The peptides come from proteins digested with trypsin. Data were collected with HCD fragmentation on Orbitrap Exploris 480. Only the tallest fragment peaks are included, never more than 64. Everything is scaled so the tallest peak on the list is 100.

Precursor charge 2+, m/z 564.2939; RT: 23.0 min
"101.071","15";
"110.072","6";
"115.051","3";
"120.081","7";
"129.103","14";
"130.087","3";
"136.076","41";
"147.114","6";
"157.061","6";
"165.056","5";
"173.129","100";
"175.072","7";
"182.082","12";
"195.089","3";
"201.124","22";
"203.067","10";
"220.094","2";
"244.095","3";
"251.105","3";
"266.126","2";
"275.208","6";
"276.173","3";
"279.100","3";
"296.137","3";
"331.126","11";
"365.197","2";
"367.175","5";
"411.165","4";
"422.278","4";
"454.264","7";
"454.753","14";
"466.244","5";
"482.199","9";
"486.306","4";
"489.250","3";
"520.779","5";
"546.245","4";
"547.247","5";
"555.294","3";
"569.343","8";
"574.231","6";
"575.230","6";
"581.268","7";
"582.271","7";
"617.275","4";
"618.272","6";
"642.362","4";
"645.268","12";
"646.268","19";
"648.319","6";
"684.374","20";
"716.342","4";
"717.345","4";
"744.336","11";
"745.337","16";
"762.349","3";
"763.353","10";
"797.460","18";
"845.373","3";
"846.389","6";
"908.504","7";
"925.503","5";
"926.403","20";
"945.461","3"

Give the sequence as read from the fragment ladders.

Given a precursor m/z of 564.2939 and a charge of 2+, the neutral mass equals 1126.573 Da.

y ions: C-terminus first, starting mass water plus a proton (19.018):
y1 147.114: +128.096 = K
y2 275.208: +128.094 = K
y3 422.278: +147.070 = F
y4 569.343: +147.065 = F
y5 684.374: +115.031 = D
y6 797.460: +113.086 = L/I
y7 925.503: +128.043 = Q
Going from the last y ion to the whole peptide (MH+): 202.08 = a gap, perhaps A + M, or C + V, or D + S, or T + T

b series, read from the N-terminus, starting from a proton (1.007):
b2 203.067: +202.060 = a gap, perhaps A + M, or C + V, or D + S
b3 331.126: +128.059 = Q

Combined: [202.060]QLDFFKK. These steps give only the mass of each gap. L is written for L/I.

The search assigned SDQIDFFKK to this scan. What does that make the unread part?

202.060 = SD (calculated 202.059)
Peptide mass: 1126.566 Da (calculated).

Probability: 0.99
Annotation:
y1	147.114
y2	275.208
y3	422.278
y4	569.343
y5	684.374
y6	797.460
y7	925.503
y8^2	520.779
b2	203.067
b3	331.126
y1-H2O	129.103
y1-NH3	130.087
y7-NH3	908.504
y7-H2O^2	454.264
y7-NH3^2	454.753
a2	175.072
p-H2O^2	555.294
immonium Q	101.071
immonium F	120.081